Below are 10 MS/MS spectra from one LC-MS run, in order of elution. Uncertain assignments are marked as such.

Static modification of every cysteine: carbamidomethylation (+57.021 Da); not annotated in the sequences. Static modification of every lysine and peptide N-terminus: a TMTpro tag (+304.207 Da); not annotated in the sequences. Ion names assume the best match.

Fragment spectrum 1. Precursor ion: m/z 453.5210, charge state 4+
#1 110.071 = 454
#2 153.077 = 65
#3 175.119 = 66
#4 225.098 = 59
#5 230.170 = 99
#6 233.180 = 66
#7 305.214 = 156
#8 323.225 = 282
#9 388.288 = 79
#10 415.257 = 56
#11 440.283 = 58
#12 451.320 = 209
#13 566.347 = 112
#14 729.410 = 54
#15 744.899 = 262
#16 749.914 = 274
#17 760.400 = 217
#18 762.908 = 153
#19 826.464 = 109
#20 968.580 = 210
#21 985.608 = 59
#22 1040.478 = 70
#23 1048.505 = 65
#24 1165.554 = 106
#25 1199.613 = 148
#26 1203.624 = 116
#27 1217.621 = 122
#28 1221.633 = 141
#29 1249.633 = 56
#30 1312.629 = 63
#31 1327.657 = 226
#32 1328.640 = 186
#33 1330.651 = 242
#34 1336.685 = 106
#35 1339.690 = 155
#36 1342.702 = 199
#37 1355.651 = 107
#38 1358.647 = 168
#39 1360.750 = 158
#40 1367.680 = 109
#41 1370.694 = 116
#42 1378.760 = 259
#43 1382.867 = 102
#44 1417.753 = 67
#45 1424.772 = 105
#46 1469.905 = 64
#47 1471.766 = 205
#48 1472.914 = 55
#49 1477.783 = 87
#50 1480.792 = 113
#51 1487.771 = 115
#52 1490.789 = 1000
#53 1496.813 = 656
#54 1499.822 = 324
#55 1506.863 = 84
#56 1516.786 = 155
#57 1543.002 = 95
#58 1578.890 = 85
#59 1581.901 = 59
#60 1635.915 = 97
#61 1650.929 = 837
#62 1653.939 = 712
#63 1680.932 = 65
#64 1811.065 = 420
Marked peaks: nothing assigned
Plausible peptides: unknown

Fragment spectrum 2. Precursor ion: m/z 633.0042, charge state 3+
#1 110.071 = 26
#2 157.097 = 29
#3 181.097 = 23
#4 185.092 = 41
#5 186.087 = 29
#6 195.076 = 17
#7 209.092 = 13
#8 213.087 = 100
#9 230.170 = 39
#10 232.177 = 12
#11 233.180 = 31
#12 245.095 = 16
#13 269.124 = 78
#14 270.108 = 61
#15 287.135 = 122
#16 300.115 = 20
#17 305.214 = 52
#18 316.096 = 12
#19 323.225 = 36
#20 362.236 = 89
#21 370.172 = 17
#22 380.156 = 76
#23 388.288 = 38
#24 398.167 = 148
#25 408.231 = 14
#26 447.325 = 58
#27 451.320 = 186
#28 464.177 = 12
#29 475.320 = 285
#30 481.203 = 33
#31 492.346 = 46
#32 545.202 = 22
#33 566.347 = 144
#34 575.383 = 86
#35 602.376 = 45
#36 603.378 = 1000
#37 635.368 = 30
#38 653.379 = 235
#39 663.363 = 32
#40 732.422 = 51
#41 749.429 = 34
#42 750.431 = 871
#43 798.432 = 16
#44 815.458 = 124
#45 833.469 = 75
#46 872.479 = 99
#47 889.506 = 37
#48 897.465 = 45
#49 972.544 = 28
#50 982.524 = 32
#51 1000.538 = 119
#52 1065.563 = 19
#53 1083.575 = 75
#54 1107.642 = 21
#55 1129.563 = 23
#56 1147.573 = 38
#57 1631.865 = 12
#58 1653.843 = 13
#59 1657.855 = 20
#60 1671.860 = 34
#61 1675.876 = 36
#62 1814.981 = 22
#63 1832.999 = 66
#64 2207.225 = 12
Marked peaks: nothing assigned
Plausible peptides: no peptide assigned

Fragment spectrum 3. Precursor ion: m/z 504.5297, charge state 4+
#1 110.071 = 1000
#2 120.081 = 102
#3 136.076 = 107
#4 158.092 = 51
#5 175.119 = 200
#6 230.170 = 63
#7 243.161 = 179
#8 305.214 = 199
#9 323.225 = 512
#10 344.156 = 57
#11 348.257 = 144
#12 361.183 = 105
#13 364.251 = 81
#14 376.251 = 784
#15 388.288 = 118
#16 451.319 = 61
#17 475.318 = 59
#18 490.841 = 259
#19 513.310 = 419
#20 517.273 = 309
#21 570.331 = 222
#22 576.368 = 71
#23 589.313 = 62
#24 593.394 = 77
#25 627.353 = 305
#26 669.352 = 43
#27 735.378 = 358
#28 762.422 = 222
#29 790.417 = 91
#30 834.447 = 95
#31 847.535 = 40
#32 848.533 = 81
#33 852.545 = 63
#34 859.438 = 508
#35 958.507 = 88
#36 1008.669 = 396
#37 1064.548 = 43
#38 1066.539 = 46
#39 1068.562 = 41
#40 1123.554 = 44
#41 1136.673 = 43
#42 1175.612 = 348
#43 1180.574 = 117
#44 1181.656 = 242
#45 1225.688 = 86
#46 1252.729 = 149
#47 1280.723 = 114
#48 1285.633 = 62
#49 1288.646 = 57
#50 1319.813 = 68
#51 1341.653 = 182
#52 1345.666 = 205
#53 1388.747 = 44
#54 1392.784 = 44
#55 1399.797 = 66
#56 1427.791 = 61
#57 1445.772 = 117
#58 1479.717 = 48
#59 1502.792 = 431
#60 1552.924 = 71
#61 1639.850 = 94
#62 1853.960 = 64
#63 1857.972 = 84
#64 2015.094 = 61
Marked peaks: nothing assigned
Plausible peptides: not identified

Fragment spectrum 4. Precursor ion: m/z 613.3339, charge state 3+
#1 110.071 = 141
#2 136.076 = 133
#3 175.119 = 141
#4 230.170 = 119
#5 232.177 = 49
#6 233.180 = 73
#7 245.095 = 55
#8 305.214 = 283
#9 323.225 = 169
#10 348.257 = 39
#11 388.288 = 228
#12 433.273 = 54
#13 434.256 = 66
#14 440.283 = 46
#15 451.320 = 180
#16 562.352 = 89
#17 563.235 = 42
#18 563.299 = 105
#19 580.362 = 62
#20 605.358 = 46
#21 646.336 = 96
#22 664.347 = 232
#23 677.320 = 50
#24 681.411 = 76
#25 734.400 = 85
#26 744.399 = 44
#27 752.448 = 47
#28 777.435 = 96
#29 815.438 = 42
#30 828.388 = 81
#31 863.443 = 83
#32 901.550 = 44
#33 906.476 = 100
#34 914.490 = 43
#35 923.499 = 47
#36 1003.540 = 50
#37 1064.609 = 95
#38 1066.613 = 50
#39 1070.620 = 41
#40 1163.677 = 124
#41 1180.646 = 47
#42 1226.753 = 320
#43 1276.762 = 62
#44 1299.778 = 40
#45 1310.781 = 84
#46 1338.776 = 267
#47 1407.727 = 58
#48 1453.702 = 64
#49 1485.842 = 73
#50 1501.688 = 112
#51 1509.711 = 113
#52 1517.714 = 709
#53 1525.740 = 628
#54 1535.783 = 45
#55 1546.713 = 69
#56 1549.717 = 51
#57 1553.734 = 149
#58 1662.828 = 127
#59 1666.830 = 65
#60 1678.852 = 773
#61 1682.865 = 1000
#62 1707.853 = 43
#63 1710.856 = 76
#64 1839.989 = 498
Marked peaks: nothing assigned
Plausible peptides: not identified

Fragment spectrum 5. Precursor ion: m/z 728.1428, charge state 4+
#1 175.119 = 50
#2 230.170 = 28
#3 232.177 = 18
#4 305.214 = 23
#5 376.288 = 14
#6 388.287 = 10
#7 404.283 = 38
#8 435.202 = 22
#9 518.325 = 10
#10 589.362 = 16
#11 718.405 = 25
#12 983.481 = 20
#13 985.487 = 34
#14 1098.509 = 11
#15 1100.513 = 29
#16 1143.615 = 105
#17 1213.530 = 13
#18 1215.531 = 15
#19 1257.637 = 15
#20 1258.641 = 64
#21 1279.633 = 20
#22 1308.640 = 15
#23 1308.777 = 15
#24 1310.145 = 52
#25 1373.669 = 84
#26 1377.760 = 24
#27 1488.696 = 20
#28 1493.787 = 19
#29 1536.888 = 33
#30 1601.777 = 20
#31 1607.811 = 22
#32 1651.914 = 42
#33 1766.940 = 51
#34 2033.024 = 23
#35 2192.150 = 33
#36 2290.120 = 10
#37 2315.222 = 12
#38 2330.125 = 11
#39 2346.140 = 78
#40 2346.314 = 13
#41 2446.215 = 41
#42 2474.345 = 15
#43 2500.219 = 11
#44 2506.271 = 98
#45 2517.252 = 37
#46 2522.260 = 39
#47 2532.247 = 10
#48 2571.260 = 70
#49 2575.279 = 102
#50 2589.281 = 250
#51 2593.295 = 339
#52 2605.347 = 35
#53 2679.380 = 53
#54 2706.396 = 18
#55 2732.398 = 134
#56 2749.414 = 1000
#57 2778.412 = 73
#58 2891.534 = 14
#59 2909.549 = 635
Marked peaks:
175.119	y1 +R
435.202	y3 +ME
1143.615	y6 +FKE
1258.641	y7 +D
1373.669	y8 +D
1488.696	y9 +D
1601.777	y10 +L
2192.150	y13 +GTK
2506.271	y17
404.283	b1 +V
518.325	b3 +GG
589.362	b4 +A
718.405	b5 +E
1308.777	b8 +GTK
1536.888	b10 +LD
1651.914	b11 +D
1766.940	b12 +D
2346.314	b14 +FK
376.288	a1
2909.549	parent
305.214	intact tag
Plausible peptides:
* VGGAEGTKLDDDFKEMER | 99%
Modified residues: only the fixed ones
Protein match: Endophilin-A1 (Sh3gl2, O35179)
Position in protein: 21-38

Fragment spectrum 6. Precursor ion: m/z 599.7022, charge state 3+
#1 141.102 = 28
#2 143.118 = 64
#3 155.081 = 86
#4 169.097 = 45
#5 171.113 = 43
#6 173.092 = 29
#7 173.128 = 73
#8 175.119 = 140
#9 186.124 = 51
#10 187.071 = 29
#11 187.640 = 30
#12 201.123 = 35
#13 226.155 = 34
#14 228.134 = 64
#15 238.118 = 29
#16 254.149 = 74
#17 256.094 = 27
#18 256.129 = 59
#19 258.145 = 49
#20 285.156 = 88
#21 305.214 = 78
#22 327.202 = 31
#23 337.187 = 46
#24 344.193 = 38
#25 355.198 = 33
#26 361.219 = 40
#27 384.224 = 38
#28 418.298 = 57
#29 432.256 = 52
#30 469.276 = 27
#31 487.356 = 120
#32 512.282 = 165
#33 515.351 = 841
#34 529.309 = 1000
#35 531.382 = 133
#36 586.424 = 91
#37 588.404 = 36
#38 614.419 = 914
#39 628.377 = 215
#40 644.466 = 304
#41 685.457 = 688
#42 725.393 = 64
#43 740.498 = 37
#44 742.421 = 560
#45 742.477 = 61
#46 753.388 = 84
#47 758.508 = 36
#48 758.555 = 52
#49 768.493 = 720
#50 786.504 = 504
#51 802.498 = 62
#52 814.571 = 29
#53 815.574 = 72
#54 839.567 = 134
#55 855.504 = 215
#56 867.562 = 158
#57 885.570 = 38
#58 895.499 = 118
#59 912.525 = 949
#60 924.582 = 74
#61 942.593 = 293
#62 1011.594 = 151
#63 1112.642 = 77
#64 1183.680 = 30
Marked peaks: nothing assigned
Plausible peptides: no reliable match

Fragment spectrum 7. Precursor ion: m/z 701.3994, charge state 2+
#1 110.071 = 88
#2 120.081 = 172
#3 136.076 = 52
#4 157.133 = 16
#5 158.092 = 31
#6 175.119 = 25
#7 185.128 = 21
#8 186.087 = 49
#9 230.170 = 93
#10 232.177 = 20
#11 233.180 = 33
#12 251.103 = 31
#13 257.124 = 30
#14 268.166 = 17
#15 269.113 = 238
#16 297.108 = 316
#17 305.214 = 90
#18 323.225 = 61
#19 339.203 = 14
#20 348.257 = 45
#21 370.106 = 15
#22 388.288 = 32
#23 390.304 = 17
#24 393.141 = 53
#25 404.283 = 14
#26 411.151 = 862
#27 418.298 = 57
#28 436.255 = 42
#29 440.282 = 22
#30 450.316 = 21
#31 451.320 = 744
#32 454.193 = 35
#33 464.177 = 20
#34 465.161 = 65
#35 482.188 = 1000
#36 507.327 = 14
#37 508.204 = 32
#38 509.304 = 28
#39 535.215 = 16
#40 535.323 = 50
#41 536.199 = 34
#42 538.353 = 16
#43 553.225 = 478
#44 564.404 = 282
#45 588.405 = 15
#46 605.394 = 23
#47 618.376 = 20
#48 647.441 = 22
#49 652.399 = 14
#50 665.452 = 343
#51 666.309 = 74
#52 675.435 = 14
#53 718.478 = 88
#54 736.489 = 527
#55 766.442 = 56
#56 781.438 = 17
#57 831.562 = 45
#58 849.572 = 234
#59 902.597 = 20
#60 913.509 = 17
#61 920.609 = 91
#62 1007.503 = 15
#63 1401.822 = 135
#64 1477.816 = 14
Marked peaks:
451.320	y1 +K
564.404	y2 +L
665.452	y3 +T
736.489	y4 +A
436.255	b1 +M
666.309	b3 +DD
647.441	y3-H2O
718.478	y4-H2O
305.214	intact tag
Plausible peptides:
* MDDATLK | 65%
* another sequence or form | 35%
Likely co-fragmented peptide: IYANFFPYGDASK, 3+, precursor 701.05. Ions: y2 538.353, b3 652.399, b4 766.442, y5 781.438, b5 913.509

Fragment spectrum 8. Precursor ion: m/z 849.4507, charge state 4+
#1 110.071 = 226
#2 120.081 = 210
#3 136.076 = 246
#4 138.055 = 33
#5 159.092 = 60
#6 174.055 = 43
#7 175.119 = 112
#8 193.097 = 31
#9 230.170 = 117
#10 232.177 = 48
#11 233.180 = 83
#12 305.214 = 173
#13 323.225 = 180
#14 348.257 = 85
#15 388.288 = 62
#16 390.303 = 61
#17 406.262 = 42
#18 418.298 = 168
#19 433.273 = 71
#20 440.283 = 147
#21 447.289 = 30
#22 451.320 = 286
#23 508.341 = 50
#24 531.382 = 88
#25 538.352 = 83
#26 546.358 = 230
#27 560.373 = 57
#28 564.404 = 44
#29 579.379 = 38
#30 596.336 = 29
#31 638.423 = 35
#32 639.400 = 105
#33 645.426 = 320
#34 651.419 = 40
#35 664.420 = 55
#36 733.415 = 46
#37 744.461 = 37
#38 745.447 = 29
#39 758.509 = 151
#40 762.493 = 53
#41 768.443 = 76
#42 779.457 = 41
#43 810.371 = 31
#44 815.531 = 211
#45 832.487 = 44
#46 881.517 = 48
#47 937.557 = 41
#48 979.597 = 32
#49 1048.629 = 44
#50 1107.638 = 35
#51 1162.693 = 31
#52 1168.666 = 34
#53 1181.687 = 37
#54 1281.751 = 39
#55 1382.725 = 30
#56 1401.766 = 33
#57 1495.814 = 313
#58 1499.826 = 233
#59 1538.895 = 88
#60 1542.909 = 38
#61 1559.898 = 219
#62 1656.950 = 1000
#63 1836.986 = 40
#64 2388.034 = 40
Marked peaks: nothing assigned
Plausible peptides: unidentified

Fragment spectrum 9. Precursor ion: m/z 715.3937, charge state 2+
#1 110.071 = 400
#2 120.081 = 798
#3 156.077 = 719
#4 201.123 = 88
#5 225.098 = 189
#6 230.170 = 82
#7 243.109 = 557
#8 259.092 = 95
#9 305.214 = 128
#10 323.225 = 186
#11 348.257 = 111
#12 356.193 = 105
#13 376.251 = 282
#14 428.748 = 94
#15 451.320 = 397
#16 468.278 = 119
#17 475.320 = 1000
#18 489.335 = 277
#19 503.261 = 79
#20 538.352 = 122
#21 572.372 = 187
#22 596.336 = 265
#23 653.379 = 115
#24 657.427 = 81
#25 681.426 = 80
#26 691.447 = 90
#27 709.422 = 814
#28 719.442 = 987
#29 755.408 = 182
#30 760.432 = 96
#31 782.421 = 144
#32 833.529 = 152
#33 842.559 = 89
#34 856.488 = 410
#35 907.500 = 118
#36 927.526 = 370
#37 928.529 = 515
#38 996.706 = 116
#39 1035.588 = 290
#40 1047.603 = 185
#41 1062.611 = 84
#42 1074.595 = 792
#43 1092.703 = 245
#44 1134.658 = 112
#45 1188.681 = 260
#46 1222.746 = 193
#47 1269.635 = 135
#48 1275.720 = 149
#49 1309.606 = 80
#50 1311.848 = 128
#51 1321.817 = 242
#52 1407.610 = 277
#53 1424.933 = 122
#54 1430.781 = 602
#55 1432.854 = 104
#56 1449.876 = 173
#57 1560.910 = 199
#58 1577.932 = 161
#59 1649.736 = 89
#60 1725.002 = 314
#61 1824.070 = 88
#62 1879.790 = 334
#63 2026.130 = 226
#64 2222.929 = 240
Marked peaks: nothing assigned
Plausible peptides: none found

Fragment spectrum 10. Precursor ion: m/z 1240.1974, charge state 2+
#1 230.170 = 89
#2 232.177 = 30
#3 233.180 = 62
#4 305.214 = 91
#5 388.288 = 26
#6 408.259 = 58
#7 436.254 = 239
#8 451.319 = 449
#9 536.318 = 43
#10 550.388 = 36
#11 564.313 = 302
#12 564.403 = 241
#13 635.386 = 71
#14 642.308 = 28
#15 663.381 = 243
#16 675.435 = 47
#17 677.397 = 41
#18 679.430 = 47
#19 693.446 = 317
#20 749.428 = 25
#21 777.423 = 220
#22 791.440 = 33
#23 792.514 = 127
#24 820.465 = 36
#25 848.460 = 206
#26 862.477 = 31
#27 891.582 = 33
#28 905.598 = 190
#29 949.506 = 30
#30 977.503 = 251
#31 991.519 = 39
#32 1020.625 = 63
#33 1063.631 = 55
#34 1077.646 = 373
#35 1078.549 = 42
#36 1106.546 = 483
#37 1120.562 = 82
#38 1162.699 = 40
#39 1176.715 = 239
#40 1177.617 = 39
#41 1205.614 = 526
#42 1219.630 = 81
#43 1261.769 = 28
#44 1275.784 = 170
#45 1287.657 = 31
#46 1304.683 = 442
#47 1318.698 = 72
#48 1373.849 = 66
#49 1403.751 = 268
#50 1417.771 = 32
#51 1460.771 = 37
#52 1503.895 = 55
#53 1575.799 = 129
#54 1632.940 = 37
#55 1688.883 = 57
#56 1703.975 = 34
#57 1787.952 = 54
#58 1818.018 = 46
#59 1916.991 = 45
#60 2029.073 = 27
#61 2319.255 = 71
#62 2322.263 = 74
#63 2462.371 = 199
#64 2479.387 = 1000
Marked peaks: nothing assigned
Plausible peptides: not identified

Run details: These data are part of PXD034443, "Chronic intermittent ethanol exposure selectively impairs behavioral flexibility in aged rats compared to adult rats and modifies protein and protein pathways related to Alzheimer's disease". The biological source of the sample is Rattus norvegicus. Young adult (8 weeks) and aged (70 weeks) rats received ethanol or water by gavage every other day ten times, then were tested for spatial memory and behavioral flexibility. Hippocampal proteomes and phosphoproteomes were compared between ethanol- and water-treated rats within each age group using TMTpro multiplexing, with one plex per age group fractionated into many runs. Sample details: material: hippocampus; time: aged (70 weeks old at start); tmt mix: ethanol gavage and water gavage rats; fraction: 21. Protease for the digest: trypsin. Mass spectrometer used: Q Exactive HF.